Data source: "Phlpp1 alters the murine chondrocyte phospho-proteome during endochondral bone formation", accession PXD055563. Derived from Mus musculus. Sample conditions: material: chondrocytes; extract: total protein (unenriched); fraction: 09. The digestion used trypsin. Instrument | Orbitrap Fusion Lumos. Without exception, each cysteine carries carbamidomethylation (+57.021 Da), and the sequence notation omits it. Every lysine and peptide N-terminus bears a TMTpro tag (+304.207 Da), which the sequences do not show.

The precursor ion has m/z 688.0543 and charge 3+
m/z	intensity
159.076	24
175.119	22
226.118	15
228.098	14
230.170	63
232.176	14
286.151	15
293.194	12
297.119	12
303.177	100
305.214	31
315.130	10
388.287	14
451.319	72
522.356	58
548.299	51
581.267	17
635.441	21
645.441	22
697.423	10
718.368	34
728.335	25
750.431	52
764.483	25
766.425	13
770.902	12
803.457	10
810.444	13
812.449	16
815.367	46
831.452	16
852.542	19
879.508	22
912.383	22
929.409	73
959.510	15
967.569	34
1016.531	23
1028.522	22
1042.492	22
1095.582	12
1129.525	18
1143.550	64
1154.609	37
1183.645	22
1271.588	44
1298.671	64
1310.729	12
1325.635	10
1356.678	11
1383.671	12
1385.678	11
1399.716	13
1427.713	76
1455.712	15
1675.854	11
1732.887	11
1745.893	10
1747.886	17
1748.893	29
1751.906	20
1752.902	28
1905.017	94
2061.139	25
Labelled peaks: 305.214 -> whole tag, 451.319 -> y1, 522.356 -> y2, 548.299 -> y7++, 635.441 -> y3, 764.483 -> y4, 770.902 -> b8++, 852.542 -> b2, 879.508 -> y5, 967.569 -> b3, 1095.582 -> y7, 1183.645 -> b5, 1298.671 -> b6, 1325.635 -> y9, 1399.716 -> a7, 1427.713 -> b7
Peptide: KDDTDDEIAK (0.99)
Modifications: only the fixed ones
Elemental formula: C70[13C]21H151N15[15N]6O31
Explained intensity: 30%
Cleavages seen: 8 of 9
Species: Mus musculus
Measured neutral mass: 2061.141 Da
Order taken from the database: T4-D5